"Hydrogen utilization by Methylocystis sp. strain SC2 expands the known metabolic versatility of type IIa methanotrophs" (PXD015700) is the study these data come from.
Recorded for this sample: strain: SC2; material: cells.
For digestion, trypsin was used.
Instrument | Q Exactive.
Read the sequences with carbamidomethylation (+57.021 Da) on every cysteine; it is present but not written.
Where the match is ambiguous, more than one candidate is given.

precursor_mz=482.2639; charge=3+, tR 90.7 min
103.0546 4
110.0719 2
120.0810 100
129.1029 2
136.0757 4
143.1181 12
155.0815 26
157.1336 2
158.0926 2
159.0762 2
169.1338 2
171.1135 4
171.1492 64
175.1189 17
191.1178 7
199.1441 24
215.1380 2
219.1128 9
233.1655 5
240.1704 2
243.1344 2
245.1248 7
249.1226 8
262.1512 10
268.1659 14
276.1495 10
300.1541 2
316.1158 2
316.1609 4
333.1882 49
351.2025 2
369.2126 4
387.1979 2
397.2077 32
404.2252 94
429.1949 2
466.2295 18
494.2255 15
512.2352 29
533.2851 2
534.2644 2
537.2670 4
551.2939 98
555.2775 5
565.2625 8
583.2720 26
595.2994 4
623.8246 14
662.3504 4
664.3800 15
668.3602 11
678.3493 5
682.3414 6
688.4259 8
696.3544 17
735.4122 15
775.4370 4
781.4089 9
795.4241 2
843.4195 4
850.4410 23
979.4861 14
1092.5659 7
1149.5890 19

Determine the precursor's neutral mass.
With 1.00728 as the proton mass, (m/z − 1.00728) × 3 = 1443.770 Da.

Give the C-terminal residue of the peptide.
The residue is arginine (R).

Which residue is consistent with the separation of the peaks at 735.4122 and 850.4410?
The gap amounts to 115.0288; the matching residue is aspartate (D) at residue mass 115.0269.

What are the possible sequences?
VVPGLEDALFAASR
Certainty: high
Alternative assignments: nothing close

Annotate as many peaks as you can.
[(120.0810, "imm(F)"), (551.2939, "y5"), (404.2252, "y4"), (171.1492, "a2"), (333.1882, "y3"), (397.2077, "internal-PGLE"), (512.2352, "internal-PGLED"), (583.2720, "internal-PGLEDA"), (155.0815, "internal-PG"), (199.1441, "b2"), (850.4410, "y8"), (1149.5890, "y11"), (175.1189, "y1"), (664.3800, "y6"), (735.4122, "y7"), (268.1659, "internal-PGL"), (979.4861, "y9"), (623.8246, "y12 2+"), (143.1181, "internal-GL-CO"), (276.1495, "y5 2+"), (262.1512, "y2"), (781.4089, "b8"), (219.1128, "internal-FA"), (1092.5659, "y10"), (191.1178, "internal-FA-CO"), (245.1248, "y2-NH3"), (171.1135, "internal-GL"), (316.1609, "y3-NH3"), (534.2644, "y5-NH3"), (158.0926, "y1-NH3"), (215.1380, "internal-LE-CO"), (316.1158, "internal-EDA"), (159.0762, "internal-AS"), (387.1979, "y4-NH3"), (533.2851, "y5-H2O"), (300.1541, "internal-GLE"), (429.1949, "internal-LEDA"), (243.1344, "internal-LE")]

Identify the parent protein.
FAD-binding protein (F7D13_10745, A0ABX6EKN9, Methylocystis rosea), residues 59 to 72 (shared; other genes: 1).

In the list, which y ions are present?
y1, y2, y3, y4, y5, y6, y7, y8, y9, y10, y11 and y12.

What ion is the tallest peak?
Ion imm(F) is the peak at m/z 120.0810: the immonium ion of phenylalanine.

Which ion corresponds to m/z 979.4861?
The peak at m/z 979.4861 belongs to y9, i.e. the last 9 residues (EDALFAASR), charge 1+.